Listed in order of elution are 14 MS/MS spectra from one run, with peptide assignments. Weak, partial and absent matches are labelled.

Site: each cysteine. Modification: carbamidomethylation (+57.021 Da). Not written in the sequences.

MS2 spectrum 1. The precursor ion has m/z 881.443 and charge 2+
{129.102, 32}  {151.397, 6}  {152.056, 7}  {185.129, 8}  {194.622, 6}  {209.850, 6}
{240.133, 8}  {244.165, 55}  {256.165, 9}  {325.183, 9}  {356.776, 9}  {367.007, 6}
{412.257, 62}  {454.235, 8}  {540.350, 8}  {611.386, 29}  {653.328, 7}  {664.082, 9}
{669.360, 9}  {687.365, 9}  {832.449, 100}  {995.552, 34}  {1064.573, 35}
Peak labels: y1-H2O (129.10), b2 (185.13), y2 (244.17), b3 (256.17), b4-H2O (325.18), y4 (412.26), b5-H2O (454.24), y5 (540.35), y6 (611.39), b7-H3PO4 (669.36), precursor-H3PO4++ (832.45), y10 (995.55), y11-H3PO4 (1064.57)
Match: ALASEKS[Phospho]PTADAKPAPK
ID confidence: 0.90
Alternative assignments: ALAS[Phospho]EKSPTADAKPAPK (prob. 0.05)
Bond coverage: 7 of 16; Measured neutral mass: 1760.871 Da; Residues the ladder does not order: A1-L2, S4-S7, P8-D11, P14-A15, P16-K17

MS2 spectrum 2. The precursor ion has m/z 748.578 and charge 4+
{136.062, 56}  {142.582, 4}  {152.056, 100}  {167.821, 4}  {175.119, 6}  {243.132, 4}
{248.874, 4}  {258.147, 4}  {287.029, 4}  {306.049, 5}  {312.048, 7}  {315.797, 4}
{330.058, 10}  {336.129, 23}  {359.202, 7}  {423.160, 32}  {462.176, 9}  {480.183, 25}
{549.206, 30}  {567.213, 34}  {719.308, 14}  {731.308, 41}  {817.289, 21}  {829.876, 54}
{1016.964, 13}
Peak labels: y1 (175.12), y3 (359.20), y9++ (480.18), y7-H3PO4 (719.31), y7 (817.29), b18-H2O++ (829.88), b22++ (1016.96)
Match: ESSAAQAGSHATHPGTSVLEGGAAGSM[Oxidation]S[Phospho]PSR
ID confidence: 0.50
Alternative assignments: ESSAAQAGSHATHPGTSVLEGGAAGS[Phospho]M[Oxidation]SPSR (prob. 0.05)
Measured neutral mass: 2990.283 Da

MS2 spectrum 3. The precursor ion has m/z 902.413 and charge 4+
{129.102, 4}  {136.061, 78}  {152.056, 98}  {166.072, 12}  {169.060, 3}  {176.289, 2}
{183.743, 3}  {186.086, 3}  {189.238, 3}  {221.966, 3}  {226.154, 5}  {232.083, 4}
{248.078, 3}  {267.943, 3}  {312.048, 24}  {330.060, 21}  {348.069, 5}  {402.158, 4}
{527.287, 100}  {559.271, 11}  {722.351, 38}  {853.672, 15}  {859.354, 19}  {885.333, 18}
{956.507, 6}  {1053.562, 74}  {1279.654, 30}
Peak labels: b2-NH3 (169.06), b2 (186.09), int. PK (226.15), b4 (402.16), y10++ (527.29), b11++ (559.27), b15-H3PO4++ (722.35), y9 (956.51), y10 (1053.56), y12 (1279.65)
Match: GQDTPKPAGQHGSLS[Phospho]PAAAHTAS[Phospho]PEPPTQSGPLTR
ID confidence: 0.40
Alternative assignments: GQDTPKPAGQHGSLS[Phospho]PAAAHT[Phospho]ASPEPPTQSGPLTR (prob. 0.05); GQDTPKPAGQHGS[Phospho]LSPAAAHTAS[Phospho]PEPPTQSGPLTR (prob. 0.05)
Measured neutral mass: 3605.623 Da

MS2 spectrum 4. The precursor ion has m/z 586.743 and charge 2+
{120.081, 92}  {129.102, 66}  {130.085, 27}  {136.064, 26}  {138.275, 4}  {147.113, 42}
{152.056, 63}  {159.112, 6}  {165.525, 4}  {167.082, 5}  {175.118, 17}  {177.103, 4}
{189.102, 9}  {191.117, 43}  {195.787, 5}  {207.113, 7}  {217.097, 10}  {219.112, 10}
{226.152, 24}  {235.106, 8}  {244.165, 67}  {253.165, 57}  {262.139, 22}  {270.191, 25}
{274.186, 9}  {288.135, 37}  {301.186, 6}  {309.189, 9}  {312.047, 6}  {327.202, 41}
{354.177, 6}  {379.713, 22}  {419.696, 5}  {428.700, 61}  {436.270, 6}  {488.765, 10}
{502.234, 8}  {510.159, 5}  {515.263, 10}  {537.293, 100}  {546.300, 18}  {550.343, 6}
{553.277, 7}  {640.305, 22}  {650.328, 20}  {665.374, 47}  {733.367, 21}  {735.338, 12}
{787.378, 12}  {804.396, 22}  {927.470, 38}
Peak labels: imm(F) (120.08), y1-H2O (129.10), y1-NH3 (130.09), y1 (147.11), a2 (191.12), int. FS-CO (207.11), int. FS-H2O (217.10), b2 (219.11), int. FS (235.11), y2 (244.17), b3-H3PO4 (288.14), y3-H3PO4 (327.20), y7-H3PO4++ (428.70), y8-H3PO4++ (502.23), y4 (553.28), y5 (640.31), b6-H3PO4 (650.33), y6 (787.38)
Match: AFS[Phospho]FSKT[Phospho]PK
ID confidence: 0.99
Bond coverage: 6 of 8; Measured neutral mass: 1171.471 Da; Residues the ladder does not order: A1-F2, K6-T7

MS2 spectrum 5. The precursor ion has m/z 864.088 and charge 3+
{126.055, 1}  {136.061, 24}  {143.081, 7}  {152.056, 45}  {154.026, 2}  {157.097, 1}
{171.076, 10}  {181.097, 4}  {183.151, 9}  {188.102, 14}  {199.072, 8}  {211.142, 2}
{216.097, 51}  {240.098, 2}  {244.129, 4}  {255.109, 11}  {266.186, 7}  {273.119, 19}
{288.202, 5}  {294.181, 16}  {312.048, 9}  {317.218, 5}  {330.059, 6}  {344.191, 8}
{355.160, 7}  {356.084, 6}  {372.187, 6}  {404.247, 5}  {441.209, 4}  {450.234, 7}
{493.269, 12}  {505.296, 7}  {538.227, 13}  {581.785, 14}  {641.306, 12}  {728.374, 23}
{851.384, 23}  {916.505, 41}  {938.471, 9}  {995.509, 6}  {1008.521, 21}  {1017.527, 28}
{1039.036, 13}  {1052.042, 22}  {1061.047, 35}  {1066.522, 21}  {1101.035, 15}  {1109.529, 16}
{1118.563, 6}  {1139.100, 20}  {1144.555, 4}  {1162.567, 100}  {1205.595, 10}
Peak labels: int. GV (157.10), a2 (188.10), b2-NH3 (199.07), b2 (216.10), int. GVS (244.13), b3-H2O (255.11), b3 (273.12), y3 (317.22), a4 (344.19), b4-NH3 (355.16), b4 (372.19), y4 (404.25), b5-H2O (441.21), y10-H3PO4++ (493.27), y5 (505.30), y12++ (641.31), y9 (916.51), y21-H3PO4++ (1017.53), y22-H3PO4++ (1061.05), y21++ (1066.52), y22-H2O++ (1101.04), y24-H3PO4++ (1139.10)
Match: NTGVSPASRPSPGTPTS[Phospho]PSNLTSGLK
ID confidence: 0.85
Bond coverage: 9 of 25; Measured neutral mass: 2589.242 Da; Residues the ladder does not order: N1-T2, P6-T14, P15-S17, P18-L21, G24-K26

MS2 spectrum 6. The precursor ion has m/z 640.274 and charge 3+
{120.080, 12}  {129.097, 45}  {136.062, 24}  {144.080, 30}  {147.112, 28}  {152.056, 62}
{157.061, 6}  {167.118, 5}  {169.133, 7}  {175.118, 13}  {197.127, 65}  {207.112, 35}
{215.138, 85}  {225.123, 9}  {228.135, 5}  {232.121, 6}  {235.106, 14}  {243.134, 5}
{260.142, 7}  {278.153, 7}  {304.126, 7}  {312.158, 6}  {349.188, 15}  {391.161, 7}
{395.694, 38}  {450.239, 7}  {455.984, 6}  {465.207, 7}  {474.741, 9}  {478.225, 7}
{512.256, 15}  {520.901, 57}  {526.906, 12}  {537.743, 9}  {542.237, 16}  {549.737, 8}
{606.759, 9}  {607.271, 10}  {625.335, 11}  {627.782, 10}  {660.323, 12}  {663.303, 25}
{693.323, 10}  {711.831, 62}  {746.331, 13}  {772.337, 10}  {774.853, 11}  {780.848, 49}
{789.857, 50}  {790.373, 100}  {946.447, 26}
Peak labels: imm(F) (120.08), y1 (147.11), a2 (215.14), b2-H2O (225.12), b2 (243.13), y2-H2O (260.14), y2 (278.15), b3-H2O (312.16), y3 (349.19), y4 (478.23), y9++ (549.74), y5 (607.27), y10++ (627.78), y11++ (663.30), y12++ (711.83), y13-H3PO4++ (746.33), b14-H3PO4++ (772.34), y14-H3PO4++ (789.86)
Match: EISS[Phospho]PARPCSFEEAMK
ID confidence: 0.95
Bond coverage: 10 of 15; Measured neutral mass: 1917.800 Da; Residues the ladder does not order: E1-I2, S3-S4, P8-F11

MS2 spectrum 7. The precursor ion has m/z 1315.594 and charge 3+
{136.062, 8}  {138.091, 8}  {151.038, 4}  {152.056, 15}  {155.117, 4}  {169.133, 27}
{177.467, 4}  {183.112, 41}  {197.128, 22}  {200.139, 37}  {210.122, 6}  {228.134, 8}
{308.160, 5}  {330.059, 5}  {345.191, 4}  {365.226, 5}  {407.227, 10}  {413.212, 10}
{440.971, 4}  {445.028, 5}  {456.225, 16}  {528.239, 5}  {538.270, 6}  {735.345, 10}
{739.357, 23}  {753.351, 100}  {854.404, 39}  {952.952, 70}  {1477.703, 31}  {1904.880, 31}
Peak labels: int. VP-CO (169.13), int. VP (197.13), a2 (200.14), b2-H2O (210.12), b2 (228.13), b3-NH3 (308.16), b4-NH3 (407.23), y3 (413.21), int. PVMQ (456.23), y4 (528.24), b5-NH3 (538.27), y6-H2O (735.35), y13++ (739.36), y6 (753.35), y7 (854.40), y18-H3PO4++ (952.95), y13 (1477.70), y18-H3PO4 (1904.88)
Match: QVPVMQGTGMQGASIQGGSQPGGFS[Phospho]PGQNQVTPQDHEK
ID confidence: 0.60
Measured neutral mass: 3943.760 Da

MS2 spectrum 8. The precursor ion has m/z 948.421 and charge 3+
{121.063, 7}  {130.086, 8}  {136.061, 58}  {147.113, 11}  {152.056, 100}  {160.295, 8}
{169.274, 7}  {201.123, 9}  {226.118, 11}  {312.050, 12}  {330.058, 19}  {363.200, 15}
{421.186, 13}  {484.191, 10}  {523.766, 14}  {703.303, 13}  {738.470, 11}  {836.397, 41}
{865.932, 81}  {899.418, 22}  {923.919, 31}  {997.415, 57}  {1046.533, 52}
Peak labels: y1-NH3 (130.09), y1 (147.11), int. PPPA (363.20), y4 (421.19), y11++ (523.77), b8-H3PO4 (703.30), y9 (836.40), y19++ (923.92), b10 (997.42), y11 (1046.53)
Match: GGPTSHPS[Phospho]PVPPPASS[Phospho]PSPLSGSALCGGK
ID confidence: 0.25
Alternative assignments: GGPTSHPS[Phospho]PVPPPASSPS[Phospho]PLSGSALCGGK (prob. 0.15); GGPTSHPS[Phospho]PVPPPAS[Phospho]SPSPLSGSALCGGK (prob. 0.05); GGPTS[Phospho]HPSPVPPPASS[Phospho]PSPLSGSALCGGK (prob. 0.05)
Measured neutral mass: 2842.241 Da

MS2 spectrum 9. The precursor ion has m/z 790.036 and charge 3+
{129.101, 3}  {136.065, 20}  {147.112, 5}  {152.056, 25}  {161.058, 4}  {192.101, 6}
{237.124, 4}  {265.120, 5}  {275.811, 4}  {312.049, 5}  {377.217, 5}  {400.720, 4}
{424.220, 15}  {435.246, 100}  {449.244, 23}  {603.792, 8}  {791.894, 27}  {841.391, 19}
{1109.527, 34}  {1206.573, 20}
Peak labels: y1-H2O (129.10), y1 (147.11), a2 (237.12), b2 (265.12), int. PPTQ (424.22), y10++ (603.79), y14-H3PO4++ (791.89), y9 (1109.53), y10 (1206.57)
Match: YTPPTQPPIS[Phospho]PPYQEACTLK
ID confidence: 0.85
Bond coverage: 4 of 19; Measured neutral mass: 2367.086 Da; Residues the ladder does not order: Y1-T2, P3-S10, P12-L19

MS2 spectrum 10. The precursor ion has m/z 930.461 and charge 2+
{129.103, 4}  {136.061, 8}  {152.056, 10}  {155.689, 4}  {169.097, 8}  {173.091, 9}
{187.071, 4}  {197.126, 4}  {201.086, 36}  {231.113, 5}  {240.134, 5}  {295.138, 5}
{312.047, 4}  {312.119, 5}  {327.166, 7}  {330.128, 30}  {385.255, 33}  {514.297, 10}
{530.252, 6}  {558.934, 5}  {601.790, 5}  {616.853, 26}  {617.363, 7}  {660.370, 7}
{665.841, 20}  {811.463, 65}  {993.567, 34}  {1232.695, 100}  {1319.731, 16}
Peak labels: int. PA (169.10), a2 (173.09), b2 (201.09), int. PAA (240.13), b3-H2O (312.12), int. SPAA (327.17), b3 (330.13), y3 (385.26), y4 (514.30), y12-H3PO4++ (616.85), y13-H3PO4++ (660.37), y12++ (665.84), y7 (811.46), y9-H3PO4 (993.57), y12-H3PO4 (1232.70), y13-H3PO4 (1319.73)
Match: AEELSPAALS[Phospho]PSLEPIR
ID confidence: 0.99
Bond coverage: 6 of 16; Measured neutral mass: 1858.907 Da; Residues the ladder does not order: A1-E2, L4-S5, P6-S10, P11-L13, P15-R17

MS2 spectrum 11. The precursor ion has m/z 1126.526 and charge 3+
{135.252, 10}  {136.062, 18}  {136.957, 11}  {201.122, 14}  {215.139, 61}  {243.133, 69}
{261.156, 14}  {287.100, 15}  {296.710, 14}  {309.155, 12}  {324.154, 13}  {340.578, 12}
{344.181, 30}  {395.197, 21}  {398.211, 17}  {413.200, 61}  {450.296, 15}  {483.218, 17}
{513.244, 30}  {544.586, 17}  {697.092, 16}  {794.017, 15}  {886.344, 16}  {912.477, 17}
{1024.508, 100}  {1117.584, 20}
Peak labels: int. SI (201.12), a2 (215.14), b2 (243.13), y2 (261.16), b3 (344.18), y3 (398.21), b4-H2O (413.20), y4 (513.24), y9 (1024.51)
Match: IETSIGQSTVIIDLTEDS[Phospho]NEQPDSLVDHNK
ID confidence: 0.20
Alternative assignments: IETSIGQS[Phospho]TVIIDLTEDSNEQPDSLVDHNK (prob. 0.15); IETSIGQSTVIIDLT[Phospho]EDSNEQPDSLVDHNK (prob. 0.10); IETSIGQST[Phospho]VIIDLTEDSNEQPDSLVDHNK (prob. 0.10)
Measured neutral mass: 3376.556 Da

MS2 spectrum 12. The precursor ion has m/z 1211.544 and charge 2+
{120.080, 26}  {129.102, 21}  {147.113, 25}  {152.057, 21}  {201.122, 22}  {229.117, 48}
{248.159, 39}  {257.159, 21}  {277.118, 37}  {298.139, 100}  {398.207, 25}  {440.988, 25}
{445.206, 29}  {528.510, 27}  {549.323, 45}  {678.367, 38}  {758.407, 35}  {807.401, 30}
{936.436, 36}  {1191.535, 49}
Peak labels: imm(F) (120.08), y1-H2O (129.10), y1 (147.11), a2 (201.12), b2 (229.12), y2 (248.16), int. FE (277.12), b3-H2O (298.14), y5 (549.32), y6 (678.37), y7 (807.40), y8 (936.44), y11-H3PO4 (1191.54)
Match: VESVFETLVEDS[Phospho]AEEESTLTK
ID confidence: 0.85
Bond coverage: 7 of 20; Measured neutral mass: 2421.073 Da; Residues the ladder does not order: V1-E2, S3-A13, S17-L19

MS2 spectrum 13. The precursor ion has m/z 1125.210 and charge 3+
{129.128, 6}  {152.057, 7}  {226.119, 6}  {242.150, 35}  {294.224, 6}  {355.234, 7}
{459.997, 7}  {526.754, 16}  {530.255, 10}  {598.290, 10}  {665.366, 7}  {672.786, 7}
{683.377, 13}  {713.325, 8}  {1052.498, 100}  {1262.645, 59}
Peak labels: b3 (242.15), b4 (355.23), y9++ (526.75), y5 (598.29), b7-H2O (665.37), b7 (683.38), y6 (713.33), y9 (1052.50), y11 (1262.65)
Match: LAGLEQAILS[Phospho]PGQNSGNYFAPIPLEDHAENK
ID confidence: 0.35
Alternative assignments: LAGLEQAILSPGQNSGNY[Phospho]FAPIPLEDHAENK (prob. 0.10); LAGLEQAILSPGQNS[Phospho]GNYFAPIPLEDHAENK (prob. 0.10)
Measured neutral mass: 3372.608 Da

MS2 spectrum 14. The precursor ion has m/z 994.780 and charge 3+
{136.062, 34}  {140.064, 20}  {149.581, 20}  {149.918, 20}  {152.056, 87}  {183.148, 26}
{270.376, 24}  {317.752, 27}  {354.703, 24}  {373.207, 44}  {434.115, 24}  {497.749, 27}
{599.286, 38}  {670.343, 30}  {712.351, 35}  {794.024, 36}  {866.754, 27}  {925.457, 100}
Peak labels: y3 (373.21), y10-H3PO4++ (497.75), y6 (670.34), b7-H2O (712.35), y9 (925.46)
Match: EDSTLALAVGSESPLAT[Phospho]PAS[Phospho]PSAAPEPEK
ID confidence: 0.20
Alternative assignments: EDSTLALAVGSES[Phospho]PLATPAS[Phospho]PSAAPEPEK (prob. 0.10); EDS[Phospho]TLALAVGSESPLATPAS[Phospho]PSAAPEPEK (prob. 0.10); EDST[Phospho]LALAVGSESPLATPAS[Phospho]PSAAPEPEK (prob. 0.05)
Measured neutral mass: 2981.318 Da

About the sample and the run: The sample was taken from Homo sapiens. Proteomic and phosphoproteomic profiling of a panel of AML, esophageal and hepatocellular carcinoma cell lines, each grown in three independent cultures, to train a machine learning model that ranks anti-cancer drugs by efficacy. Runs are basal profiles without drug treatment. Proteolytic enzyme: trypsin. The spectra were recorded on Q Exactive Plus.